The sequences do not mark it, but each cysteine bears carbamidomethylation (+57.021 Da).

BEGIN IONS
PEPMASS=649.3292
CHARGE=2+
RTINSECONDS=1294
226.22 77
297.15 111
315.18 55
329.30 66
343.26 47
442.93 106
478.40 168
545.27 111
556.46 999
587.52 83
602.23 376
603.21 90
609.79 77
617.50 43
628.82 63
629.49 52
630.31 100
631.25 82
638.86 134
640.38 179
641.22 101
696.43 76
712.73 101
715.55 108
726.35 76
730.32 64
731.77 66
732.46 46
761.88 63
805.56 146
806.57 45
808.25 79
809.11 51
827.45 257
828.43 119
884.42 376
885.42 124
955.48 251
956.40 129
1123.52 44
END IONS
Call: ADGVAGPKGPSGER
Probability: 99%
Lower-ranked matches: none in contention
PTMs: none
Calculated mass: 1296.6422 Da
Precursor error: +1.2 ppm
Bond coverage: 8 of 13
Taxon: Mus musculus
Precursor neutral mass: 1296.644 Da
Peptide ends: one end was not made by the enzyme
Stretches of unproven order: A1-D2, G3-V4, P10-E13
Annotation:
ion	m/z
y5+	545.27
y6+	602.23
y7+	730.32
y8+	827.45
y9+	884.42
y9++	442.93
y10+	955.48
y10++	478.40
y12++	556.46
b8+	696.43
b13+	1123.52
b3-H2O+	226.22
a4+	315.18
precursor-H2O++	640.38
y6+ 13C	603.21
y8+ 13C	828.43
y9+ 13C	885.42
y10+ 13C	956.40

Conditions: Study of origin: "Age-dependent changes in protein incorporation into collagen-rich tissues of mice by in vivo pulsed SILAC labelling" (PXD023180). Derived from Mus musculus. Sample conditions: treatment: pulsed SILAC heavy lysine diet. Digestion enzyme: trypsin. The data were collected using CID fragmentation. MS2 resolution: low (0.5 m/z tolerance).